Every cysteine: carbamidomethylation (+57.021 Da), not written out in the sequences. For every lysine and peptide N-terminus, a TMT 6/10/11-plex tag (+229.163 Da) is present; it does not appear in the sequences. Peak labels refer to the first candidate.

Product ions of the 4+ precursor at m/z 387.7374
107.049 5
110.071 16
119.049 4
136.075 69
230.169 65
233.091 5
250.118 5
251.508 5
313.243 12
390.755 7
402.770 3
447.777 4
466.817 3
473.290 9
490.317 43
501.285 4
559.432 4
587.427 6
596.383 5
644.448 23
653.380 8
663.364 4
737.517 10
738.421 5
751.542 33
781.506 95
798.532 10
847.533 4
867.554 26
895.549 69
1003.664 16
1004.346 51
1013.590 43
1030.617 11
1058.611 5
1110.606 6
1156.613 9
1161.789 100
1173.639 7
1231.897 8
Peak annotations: y2 (490.32), y3 (653.38), b1 (587.43), b2 (644.45), b3 (781.51), b4 (895.55), b5 (1058.61), y2-NH3 (473.29), a1 (559.43), a4 (867.55), a5 (1030.62), immonium H (110.07), immonium Y (136.08), intact tag (230.17)
Peptide candidates:
1. KGHNYNK	0.99
Mods: only the fixed ones | Formula: C61[13C]12H117N16[15N]3O17 | Theoretical neutral mass: 1546.9188 Da | Backbone bonds with an ion: 5 of 6 | Protein match: Ribosomal protein L15 (NEMVEDRAFT_v1g194235, A7SWD4) | Position in protein: 176-182

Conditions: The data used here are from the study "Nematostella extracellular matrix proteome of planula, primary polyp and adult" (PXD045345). Material from Nematostella vectensis was analysed. Recorded for this sample: material: decellularized mesoglea (extracellular matrix). Protease for the digest: trypsin. Acquisition was done on Q Exactive.